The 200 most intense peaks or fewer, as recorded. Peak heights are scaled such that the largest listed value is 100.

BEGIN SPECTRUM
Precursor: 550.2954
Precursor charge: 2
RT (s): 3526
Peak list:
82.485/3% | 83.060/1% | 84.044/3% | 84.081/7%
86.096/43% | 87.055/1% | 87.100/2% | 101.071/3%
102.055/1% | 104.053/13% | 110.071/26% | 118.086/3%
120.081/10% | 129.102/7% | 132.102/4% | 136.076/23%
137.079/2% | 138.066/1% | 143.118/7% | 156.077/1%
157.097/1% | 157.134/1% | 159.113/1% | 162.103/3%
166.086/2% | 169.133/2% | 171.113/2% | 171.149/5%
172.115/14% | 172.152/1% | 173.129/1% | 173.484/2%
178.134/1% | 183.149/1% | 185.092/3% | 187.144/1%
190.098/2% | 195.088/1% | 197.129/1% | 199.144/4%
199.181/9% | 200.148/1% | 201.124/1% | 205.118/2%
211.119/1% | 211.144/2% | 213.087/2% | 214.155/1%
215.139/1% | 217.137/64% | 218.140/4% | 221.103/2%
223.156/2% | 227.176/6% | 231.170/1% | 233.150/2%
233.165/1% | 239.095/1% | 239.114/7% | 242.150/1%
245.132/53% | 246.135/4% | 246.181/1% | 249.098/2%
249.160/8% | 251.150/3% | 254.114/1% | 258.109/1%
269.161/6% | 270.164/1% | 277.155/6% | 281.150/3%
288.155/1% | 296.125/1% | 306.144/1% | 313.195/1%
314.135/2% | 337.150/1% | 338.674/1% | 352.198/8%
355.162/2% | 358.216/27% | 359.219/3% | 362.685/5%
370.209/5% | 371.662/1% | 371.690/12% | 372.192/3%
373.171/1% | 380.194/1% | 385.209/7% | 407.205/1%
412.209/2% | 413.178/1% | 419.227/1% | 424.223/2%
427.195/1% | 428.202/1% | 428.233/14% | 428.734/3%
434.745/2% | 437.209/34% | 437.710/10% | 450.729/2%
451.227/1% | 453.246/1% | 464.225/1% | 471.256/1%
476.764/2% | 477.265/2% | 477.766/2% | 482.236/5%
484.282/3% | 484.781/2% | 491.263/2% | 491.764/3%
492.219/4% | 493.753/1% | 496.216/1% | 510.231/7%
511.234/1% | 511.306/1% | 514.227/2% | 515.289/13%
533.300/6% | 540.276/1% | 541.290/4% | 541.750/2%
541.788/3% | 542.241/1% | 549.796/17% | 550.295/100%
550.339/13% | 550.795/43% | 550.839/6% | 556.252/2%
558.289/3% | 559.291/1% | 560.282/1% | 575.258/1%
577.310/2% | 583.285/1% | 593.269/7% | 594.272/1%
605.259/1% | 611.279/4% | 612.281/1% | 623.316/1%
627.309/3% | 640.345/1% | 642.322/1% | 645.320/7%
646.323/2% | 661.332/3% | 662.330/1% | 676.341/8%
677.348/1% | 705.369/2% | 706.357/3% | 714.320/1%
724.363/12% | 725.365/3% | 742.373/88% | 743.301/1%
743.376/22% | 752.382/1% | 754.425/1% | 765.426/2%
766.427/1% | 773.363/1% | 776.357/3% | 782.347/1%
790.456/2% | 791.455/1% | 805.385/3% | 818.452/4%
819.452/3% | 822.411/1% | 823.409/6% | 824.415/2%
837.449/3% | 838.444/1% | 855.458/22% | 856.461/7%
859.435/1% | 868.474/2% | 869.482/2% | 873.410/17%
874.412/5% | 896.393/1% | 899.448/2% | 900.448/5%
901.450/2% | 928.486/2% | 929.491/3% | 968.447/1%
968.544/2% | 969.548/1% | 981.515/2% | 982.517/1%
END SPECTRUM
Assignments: y1 +I at 132.102, y2 +T at 233.150, y3 +H at 370.209, y4 +T at 471.256, y5 +S at 558.289, y6 +S at 645.320, y7 +P at 742.373, y7++ at 371.690, y8 +L at 855.458, y8++ at 428.233, y9 +L at 968.544, b2 +ML at 245.132, b3 +L at 358.216, y2-H2O at 215.139, y3-H2O at 352.198, y4-H2O at 453.246, y5-H2O at 540.276, y6-H2O at 627.309, y7-H2O at 724.363, y7-H2O++ at 362.685, y8-H2O at 837.449, y8-H2O++ at 419.227, a2 at 217.137, p-H2O++ at 541.290, p++ at 550.295, internal PS-CO at 157.097, internal LP-CO at 183.149, internal PS at 185.092, internal LL-CO at 199.181, internal TH-CO at 211.119, internal LP at 211.144, internal TH-H2O at 221.103, internal LL at 227.176, internal TH at 239.114, internal PSST at 373.171, internal LPSS at 385.209, internal SSTH at 413.178, internal STHT at 427.195, internal PSSTH at 510.231, internal PSSTHT at 611.279, imm. L/I at 86.096, imm. M at 104.053, imm. H at 110.071, imm. L/I isotope at 87.100, a2 isotope at 218.140, b2 isotope at 246.135, b3 isotope at 359.219, y7++ isotope at 372.192, y8++ isotope at 428.734, internal PSSTH isotope at 511.234, p-H2O++ isotope at 541.788, p++ isotope at 550.795, y5 isotope at 559.291, internal PSSTHT isotope at 612.281, y6 isotope at 646.323, y7-H2O isotope at 725.365, y7 isotope at 743.376, y8 isotope at 856.461, y9 isotope at 969.548
ID: MLLPSSTHTI 0.99
Calculated monoisotopic mass: 1098.5743 Da
Precursor mass error: +1.7 ppm
Backbone bonds with an ion: 9 of 9
Protein: F-box only protein 7 (FBXO7, Q9Y3I1)
Position in protein: 413-422
Species: Homo sapiens
Further peaks fit a co-eluting peptide: GLYSRQLYV, 2+, precursor 549.80. Ions: y1 at 118.086, b2 at 171.113, y2 at 281.150, b5 at 577.310, b6 at 705.369, y6 at 765.426, b7 at 818.452, y7 at 928.486, b8 at 981.515

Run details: The sample is from Homo sapiens. Recorded for this sample: run type: fraction series; strain: SK-N-MC expressing HLA-A*02:01; material: cells; health: Ewing sarcoma; treatment: interferon gamma; dose: 100 IU/mL; time: 24 h; extract: HLA class I peptides (bb7.2 immunoprecipitation); fraction: 10. The peptides were not produced by a protease digestion step. The fragmentation method was HCD, and the measurements were made on Orbitrap Fusion.